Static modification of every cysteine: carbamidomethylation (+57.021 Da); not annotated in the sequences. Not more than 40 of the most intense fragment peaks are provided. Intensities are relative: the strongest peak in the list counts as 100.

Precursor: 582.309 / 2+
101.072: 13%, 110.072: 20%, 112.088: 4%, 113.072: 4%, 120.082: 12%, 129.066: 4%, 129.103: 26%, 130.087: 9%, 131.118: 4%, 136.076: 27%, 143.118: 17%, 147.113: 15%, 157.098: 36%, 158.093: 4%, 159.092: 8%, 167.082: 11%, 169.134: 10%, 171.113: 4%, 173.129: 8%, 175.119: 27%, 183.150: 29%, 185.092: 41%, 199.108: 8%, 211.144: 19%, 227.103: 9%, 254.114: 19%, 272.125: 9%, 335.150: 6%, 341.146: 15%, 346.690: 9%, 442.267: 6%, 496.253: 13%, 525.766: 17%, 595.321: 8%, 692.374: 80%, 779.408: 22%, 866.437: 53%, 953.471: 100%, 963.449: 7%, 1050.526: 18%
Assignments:
175.119,y1
496.253,y4
595.321,y5
692.374,y6
346.690,y6^2
779.408,y7
866.437,y8
953.471,y9
1050.526,y10
525.766,y10^2
211.144,b2
158.093,y1-NH3
183.150,a2
157.098,internal PS-CO
167.082,internal PS-H2O
185.092,internal PS
254.114,internal PSS-H2O
272.125,internal PSS
112.088,immonium R-NH3
136.076,immonium Y
Call: LPSSSPVTGYR
Est. probability: 0.99
Lower-ranked matches: nothing close
Formula: C51H82N14O17; Calculated mass: 1162.5982 Da; Protein: Fibronectin (FN1, Q28377); Location: 1654-1664; Cleavage: one end was not made by the enzyme

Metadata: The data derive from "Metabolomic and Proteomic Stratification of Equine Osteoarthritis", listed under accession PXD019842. The sample analysed here came from Equus caballus. Conditions of this sample: material: synovial fluid; extract: ProteoMiner depleted. Enzymatic digestion was performed using trypsin. The instrument was Q Exactive.